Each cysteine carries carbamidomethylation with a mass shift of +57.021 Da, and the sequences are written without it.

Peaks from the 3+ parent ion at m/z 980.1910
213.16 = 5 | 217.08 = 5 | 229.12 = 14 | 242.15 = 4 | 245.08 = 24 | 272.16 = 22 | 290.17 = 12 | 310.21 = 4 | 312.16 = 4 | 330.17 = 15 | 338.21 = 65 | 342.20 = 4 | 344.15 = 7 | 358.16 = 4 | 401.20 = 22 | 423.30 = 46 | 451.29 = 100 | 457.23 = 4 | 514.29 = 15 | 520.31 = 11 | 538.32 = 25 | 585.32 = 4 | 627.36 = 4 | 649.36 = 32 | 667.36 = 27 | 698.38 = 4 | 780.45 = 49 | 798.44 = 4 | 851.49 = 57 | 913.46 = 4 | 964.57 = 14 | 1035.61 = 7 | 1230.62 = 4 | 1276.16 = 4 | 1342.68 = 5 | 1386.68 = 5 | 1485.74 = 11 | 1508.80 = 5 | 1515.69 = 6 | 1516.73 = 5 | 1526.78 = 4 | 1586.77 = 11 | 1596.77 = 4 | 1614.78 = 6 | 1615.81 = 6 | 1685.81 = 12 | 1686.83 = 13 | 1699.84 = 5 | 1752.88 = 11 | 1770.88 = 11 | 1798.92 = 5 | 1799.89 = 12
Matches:
1. [Gln->pyro-Glu]-QILISELALAEKTDEDKAGALLDEVLAS 0.90
Mods: cyclisation to pyroglutamate on the N-terminus | Precursor mass error: +2.6 ppm | Intensity explained: 79% | Bonds covered: 11 of 27 | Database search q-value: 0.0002 | Source protein: CarD family transcriptional regulator (NMQ05_13695, A0ACD4B3E5) | Order taken from the database: Q1-L3, E11-D14, E15-D16, K17-V25, L26-S28
Explained peaks: 213.16 int. VL, 217.08 int. SE, 229.12 int. LD, 242.15 int. GAL, 245.08 int. DE, 272.16 y3-H2O, 290.17 y3, 310.21 a3, 312.16 int. ISE-H2O, 330.17 int. ISE, 338.21 b3, 342.20 int. LLD, 344.15 int. DEV, 358.16 int. LDE, 401.20 int. SELA, 423.30 a4, 451.29 b4, 457.23 int. LDEV, 520.31 b5-H2O, 538.32 b5, 585.32 y12-NH3++, 649.36 b6-H2O, 667.36 b6, 780.45 b7, 851.49 b8, 964.57 b9, 1035.61 b10, 1508.80 b14, 1752.88 b16

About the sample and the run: This one is from Microbacterium sp. Sample details: strain: HG3. Protease: trypsin. MS used: Q Exactive HF.